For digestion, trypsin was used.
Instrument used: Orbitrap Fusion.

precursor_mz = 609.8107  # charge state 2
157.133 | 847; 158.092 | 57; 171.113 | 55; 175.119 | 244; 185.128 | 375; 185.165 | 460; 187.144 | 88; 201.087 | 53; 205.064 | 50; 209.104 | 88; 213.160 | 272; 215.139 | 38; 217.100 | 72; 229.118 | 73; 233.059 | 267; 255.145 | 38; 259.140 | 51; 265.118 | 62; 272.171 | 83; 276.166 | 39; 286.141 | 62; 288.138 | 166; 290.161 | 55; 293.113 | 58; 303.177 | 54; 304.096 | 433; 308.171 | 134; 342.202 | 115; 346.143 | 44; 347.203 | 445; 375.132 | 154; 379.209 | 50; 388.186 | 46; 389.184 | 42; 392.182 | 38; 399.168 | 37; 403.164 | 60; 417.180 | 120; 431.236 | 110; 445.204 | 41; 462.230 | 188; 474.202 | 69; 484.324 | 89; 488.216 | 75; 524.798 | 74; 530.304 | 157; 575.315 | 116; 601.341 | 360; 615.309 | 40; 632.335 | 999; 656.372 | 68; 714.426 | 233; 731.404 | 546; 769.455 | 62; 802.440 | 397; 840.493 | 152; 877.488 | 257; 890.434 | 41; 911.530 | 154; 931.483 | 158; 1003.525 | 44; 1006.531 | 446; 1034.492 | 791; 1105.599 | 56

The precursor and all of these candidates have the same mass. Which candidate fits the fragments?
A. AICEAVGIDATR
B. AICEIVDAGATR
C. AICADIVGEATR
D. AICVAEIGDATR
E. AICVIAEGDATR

It's A: AICEAVGIDATR. Ion matches (b and y): 14 for A, 9 for B, 9 for C, 9 for D and 8 for E.

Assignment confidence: 99%
Marked peaks:
| m/z | ion |
|---|---|
| 175.12 | y1 |
| 276.17 | y2 |
| 347.20 | y3 |
| 462.23 | y4 |
| 575.32 | y5 |
| 632.34 | y6 |
| 731.40 | y7 |
| 802.44 | y8 |
| 931.48 | y9 |
| 1034.49 | y10 |
| 185.13 | b2 |
| 288.14 | b3 |
| 417.18 | b4 |
| 488.22 | b5 |
| 158.09 | y1-NH3 |
| 259.14 | y2-NH3 |
| 445.20 | y4-NH3 |
| 615.31 | y6-NH3 |
| 399.17 | b4-H2O |
| 157.13 | a2 |
| 389.18 | a4 |
| 171.11 | int(AV) |
| 201.09 | int(EA) |
| 205.06 | int(CE-CO) |
| 217.10 | int(IC) |
| 229.12 | int(ID) |
| 233.06 | int(CE) |
| 286.14 | int(GID) |
| 304.10 | int(CEA) |
| 346.14 | int(ICE) |
| 403.16 | int(CEAV) |